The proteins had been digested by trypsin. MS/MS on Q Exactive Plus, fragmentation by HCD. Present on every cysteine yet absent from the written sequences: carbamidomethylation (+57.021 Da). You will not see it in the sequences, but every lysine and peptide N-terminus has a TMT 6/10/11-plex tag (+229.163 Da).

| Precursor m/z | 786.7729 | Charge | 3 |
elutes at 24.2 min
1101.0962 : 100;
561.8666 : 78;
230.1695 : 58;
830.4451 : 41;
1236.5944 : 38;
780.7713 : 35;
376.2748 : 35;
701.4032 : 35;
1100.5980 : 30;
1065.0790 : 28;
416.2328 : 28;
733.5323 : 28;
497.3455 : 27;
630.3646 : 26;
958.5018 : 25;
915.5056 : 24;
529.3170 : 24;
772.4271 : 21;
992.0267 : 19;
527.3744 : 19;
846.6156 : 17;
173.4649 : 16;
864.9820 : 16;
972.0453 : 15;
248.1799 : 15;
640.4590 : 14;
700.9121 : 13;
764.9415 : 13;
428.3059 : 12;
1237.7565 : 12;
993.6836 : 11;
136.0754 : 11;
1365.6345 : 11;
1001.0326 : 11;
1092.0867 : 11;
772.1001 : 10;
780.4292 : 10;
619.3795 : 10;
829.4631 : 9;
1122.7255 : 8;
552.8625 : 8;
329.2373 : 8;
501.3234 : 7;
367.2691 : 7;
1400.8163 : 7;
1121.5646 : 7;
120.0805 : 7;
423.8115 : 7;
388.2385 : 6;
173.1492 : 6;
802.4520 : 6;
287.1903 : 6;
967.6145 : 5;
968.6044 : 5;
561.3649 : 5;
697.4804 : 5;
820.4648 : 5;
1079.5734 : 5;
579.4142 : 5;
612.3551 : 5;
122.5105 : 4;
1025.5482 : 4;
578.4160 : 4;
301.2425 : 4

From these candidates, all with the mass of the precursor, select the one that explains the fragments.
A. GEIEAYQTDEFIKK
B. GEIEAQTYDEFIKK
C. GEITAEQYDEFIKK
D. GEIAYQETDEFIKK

C fits best. Counting the matched b and y ions gives 20 for A, 23 for B, 29 for C and 20 for D.

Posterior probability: 99%
Peaks accounted for:
376.2748  y1 +K
733.5323  y2 +K
367.2691  y2++
846.6156  y3 +I
423.8115  y3++
993.6836  y4 +F
497.3455  y4++
1122.7255  y5 +E
561.8666  y5++
1237.7565  y6 +D
619.3795  y6++
1400.8163  y7 +Y
700.9121  y7++
764.9415  y8++ +Q
829.4631  y9++ +E
864.9820  y10++ +A
915.5056  y11++ +T
972.0453  y12++ +I
287.1903  b1 +G
416.2328  b2 +E
529.3170  b3 +I
630.3646  b4 +T
701.4032  b5 +A
830.4451  b6 +E
958.5018  b7 +Q
1121.5646  b8 +Y
1236.5944  b9 +D
1365.6345  b10 +E
992.0267  b13++ +FIK
552.8625  y5-H2O++
612.3551  b4-H2O
388.2385  a2
501.3234  a3
802.4520  a6
780.7713  precursor-H2O+++
120.0805  imm F
136.0754  imm Y
230.1695  whole tag